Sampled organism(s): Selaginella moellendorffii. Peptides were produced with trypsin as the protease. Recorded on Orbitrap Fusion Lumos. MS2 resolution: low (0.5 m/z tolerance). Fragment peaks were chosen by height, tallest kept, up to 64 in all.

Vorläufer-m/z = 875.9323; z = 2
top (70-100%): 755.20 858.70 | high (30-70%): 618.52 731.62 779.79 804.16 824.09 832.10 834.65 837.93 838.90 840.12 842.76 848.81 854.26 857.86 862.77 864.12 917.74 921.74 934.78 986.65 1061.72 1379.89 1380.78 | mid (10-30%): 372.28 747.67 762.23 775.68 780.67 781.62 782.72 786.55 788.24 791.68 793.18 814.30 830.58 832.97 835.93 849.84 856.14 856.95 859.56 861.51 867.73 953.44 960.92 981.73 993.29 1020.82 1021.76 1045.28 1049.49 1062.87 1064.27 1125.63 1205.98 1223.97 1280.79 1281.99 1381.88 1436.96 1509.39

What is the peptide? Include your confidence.
[Acetyl]-M[Oxidation]EEVAIVSSEFVGPAK (99%)

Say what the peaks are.
b5 or y6 = 618.52; b6 = 731.62; y7 = 747.67; y15++ = 781.62; b7 = 830.58; y8 = 834.65; b8 = 917.74; y9 = 921.74; b9-H2O = 986.65; y10 = 1020.82; y10 isotope = 1021.76; b11 = 1280.79; b12 = 1379.89; b13 = 1436.96

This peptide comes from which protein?
BAHD family acyltransferase, clade I (BAHDa1-2, D8R5V7), residues 1 to 16.